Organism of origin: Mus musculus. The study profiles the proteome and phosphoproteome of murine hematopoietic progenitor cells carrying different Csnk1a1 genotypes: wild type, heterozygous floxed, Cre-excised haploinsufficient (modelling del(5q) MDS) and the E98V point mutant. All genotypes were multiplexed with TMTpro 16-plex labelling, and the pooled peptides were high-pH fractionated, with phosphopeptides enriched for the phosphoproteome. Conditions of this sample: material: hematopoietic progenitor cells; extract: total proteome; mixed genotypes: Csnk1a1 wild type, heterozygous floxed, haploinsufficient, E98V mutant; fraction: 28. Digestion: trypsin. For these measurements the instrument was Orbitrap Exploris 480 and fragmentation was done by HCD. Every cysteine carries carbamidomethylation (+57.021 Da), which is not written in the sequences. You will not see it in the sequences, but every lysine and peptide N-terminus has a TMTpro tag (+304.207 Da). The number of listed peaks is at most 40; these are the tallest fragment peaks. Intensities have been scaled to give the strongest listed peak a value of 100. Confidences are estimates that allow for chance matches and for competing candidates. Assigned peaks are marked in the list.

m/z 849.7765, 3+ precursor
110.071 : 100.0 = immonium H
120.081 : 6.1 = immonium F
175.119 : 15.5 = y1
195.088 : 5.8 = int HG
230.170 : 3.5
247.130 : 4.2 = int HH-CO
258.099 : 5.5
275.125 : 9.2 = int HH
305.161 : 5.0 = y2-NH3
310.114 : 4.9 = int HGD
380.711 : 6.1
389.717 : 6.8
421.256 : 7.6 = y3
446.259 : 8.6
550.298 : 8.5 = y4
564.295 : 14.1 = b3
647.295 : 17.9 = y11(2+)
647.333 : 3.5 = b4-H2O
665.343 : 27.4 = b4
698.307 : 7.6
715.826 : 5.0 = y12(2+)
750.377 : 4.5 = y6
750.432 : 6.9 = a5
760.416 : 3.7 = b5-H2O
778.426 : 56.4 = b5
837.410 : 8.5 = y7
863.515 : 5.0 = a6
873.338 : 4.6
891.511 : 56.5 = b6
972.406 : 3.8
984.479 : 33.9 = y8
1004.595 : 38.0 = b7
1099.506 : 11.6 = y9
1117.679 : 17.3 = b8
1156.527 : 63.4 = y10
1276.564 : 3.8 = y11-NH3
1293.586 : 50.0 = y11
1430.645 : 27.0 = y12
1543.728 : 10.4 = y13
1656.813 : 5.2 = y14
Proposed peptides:
1) SGDTLLLLHHGDFSAEEVFR [almost certain]
PTMs: only the fixed ones | Formula: C108[13C]7H176N28[15N]2O35 | Error: -0.5 ppm | Bond coverage: 15 of 19 | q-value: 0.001 | Protein's organism: Mus musculus | Measured neutral mass: 2546.308 Da